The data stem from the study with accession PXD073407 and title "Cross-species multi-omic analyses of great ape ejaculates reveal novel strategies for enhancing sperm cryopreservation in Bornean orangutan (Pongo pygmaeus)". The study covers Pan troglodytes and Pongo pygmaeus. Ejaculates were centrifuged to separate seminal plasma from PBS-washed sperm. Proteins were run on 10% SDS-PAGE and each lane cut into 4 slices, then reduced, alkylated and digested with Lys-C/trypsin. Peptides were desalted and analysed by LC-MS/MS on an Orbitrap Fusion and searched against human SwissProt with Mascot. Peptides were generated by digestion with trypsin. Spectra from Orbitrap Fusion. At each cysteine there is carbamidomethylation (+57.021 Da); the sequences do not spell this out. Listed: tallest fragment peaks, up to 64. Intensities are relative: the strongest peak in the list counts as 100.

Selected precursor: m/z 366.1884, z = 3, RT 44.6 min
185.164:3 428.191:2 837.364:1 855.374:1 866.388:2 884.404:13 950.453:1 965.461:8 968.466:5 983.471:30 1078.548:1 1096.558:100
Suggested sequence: LVSALIGEEK + a calcium ion in place of two protons (+37.947 Da) (site open)
Estimated confidence: 0.40
Close rivals: something else (prob. 0.60)
Neutral mass: 1095.543 Da
Identified fragments:
  884.404 y8
  983.471 y9
  950.453 b9
  866.388 y8-H2O
  965.461 y9-H2O
  185.164 a2
  1096.558 precursor